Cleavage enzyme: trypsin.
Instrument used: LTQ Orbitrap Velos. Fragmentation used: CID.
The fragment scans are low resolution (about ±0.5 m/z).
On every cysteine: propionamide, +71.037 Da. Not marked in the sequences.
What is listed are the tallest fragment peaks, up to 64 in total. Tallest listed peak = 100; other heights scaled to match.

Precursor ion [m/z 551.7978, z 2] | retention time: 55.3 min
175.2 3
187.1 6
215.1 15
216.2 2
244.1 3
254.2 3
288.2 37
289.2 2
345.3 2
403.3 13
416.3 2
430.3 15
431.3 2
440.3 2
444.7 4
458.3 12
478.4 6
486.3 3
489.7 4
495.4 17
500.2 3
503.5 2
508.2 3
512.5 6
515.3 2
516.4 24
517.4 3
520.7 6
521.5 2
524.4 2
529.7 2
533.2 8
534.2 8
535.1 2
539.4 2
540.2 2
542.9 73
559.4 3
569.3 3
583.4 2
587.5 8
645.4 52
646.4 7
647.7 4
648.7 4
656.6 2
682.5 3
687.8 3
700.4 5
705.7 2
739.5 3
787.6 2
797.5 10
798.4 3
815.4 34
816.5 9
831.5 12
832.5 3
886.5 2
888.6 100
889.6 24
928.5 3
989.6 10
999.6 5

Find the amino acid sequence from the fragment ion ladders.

Charge 2+ and m/z 551.7978 put the neutral mass of the precursor at 1101.581 Da.

y ladder, starting at 19.018 for water plus a proton, read from the C-terminus:
y1 175.2: +156.2 = R
y2 288.2: +113.0 = L/I
y3 403.3: +115.1 = D
y4 516.4: +113.1 = L/I
y5 645.4: +129.0 = E
y6 831.5: +186.1 = W
y7 888.6: +57.1 = G
y8 989.6: +101.0 = T
Remainder from the last y ion to MH+: 113.0 = L/I

From the N-terminus, the b series, with one proton (1.007) as its origin:
b2 215.1: +214.1 = tentatively D + V, or L/I + T, order unknown
b4 458.3: +243.2 = tentatively D + K/Q, or E + N, or G + W, or R + S, order unknown
b5 587.5: +129.2 = E
b6 700.4: +112.9 = L/I
b7 815.4: +115.0 = D
b8 928.5: +113.1 = L/I
The gap from the last b ion to the whole peptide (MH+, less water) is 156.1, which corresponds to R

The match is LTGWELDIR (calculated mass 1101.582 Da). The ladders do not distinguish L from I.

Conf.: 99%
Marked peaks: {"175.2": "y1", "288.2": "y2", "403.3": "y3", "516.4": "y4", "645.4": "y5", "831.5": "y6", "888.6": "y7", "444.7": "y7++", "989.6": "y8", "495.4": "y8++", "215.1": "b2", "458.3": "b4", "587.5": "b5", "700.4": "b6", "815.4": "b7", "928.5": "b8", "254.2": "b3-H2O", "440.3": "b4-H2O", "569.3": "b5-H2O", "682.5": "b6-H2O", "797.5": "b7-H2O", "430.3": "a4", "559.4": "a5", "542.9": "precursor-H2O++", "517.4": "y4 isotope", "646.4": "y5 isotope", "798.4": "b7-H2O isotope", "816.5": "b7 isotope", "832.5": "y6 isotope", "889.6": "y7 isotope"}